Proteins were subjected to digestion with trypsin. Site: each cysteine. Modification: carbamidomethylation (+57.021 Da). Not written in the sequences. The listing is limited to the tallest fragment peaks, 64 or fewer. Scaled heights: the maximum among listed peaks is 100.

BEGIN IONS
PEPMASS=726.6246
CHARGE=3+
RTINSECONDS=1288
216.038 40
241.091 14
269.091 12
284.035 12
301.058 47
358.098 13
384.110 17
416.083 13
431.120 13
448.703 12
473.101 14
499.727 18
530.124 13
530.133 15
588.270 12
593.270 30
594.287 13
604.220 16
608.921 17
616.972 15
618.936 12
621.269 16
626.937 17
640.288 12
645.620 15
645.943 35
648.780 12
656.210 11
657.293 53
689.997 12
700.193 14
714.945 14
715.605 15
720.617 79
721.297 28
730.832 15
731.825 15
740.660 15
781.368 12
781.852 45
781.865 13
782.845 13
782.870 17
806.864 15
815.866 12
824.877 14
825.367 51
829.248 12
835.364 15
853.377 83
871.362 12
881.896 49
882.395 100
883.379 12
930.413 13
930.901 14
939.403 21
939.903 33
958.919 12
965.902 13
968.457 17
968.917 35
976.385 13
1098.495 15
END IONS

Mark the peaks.
216.038 = a1, 301.058 = b2, 416.083 = b3, 448.703 = y7++, 473.101 = b4, 530.124 = b5, 593.270 = y10++, 648.780 = y11-NH3++, 657.293 = y11++, 700.193 = b7-H2O, 720.617 = parent-H2O+++, 730.832 = y12++, 781.368 = y13++, 781.865 = y13++ isotope, 815.866 = y14-H2O++, 824.877 = y14++, 853.377 = y15++, 881.896 = y16++, 882.395 = y16++ isotope, 930.413 = y17-H2O++, 930.901 = y17-NH3++, 939.403 = y17++, 939.903 = y17++ isotope, 958.919 = y18-H2O++, 1098.495 = y9

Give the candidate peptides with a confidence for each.
1. Y[Phospho]GDGGSTFQSTTGHCVHMR	0.99

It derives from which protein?
Heterogeneous nuclear ribonucleoprotein H (HNRNPH1, P31943), residues 276 to 294.